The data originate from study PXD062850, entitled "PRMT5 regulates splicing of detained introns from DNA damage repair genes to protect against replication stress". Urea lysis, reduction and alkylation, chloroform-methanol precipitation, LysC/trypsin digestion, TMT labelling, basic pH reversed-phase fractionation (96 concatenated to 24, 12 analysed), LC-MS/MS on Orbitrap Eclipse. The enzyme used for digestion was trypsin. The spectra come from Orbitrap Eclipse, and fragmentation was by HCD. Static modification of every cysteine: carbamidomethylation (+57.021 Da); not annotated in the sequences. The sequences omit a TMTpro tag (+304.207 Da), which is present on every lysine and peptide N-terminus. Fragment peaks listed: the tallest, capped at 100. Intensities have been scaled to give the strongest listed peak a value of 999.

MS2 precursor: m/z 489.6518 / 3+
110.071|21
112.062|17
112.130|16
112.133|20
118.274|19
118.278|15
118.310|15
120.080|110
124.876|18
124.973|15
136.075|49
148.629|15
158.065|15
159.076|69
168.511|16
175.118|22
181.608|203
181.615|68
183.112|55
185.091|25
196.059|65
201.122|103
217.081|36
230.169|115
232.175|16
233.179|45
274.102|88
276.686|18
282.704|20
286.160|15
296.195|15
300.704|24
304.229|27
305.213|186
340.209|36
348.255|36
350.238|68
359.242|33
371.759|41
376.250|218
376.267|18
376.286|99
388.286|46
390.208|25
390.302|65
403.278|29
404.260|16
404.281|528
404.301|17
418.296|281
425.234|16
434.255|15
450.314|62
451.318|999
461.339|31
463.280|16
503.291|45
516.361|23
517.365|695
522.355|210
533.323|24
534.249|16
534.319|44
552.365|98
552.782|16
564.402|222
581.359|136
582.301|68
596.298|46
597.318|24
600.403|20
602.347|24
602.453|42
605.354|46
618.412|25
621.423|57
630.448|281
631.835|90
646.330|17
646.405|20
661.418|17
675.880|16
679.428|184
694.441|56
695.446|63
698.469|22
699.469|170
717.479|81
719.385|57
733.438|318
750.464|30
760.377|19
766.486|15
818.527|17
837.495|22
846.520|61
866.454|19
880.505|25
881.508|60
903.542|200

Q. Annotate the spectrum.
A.
* 159.076 = SA internal
* 183.112 = LS-H2O internal
* 201.122 = LS internal
* 274.102 = SAD internal
* 282.704 = y2²⁺
* 305.213 = intact tag
* 376.286 = a1
* 404.281 = b1
* 451.318 = y1
* 517.365 = b2
* 564.402 = y2
* 602.453 = a3
* 630.448 = b3
* 661.418 = y3-H2O
* 679.428 = y3
* 699.469 = b4-H2O
* 717.479 = b4
* 733.438 = y4-NH3
* 750.464 = y4
* 837.495 = y5
* 903.542 = b6

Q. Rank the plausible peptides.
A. VLLSADLK, 0.99

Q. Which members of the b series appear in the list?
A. b1, b2, b3, b4 and b6.

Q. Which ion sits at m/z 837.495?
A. The m/z 837.495 peak is y5, meaning the last 5 residues (SADLK), charge 1+.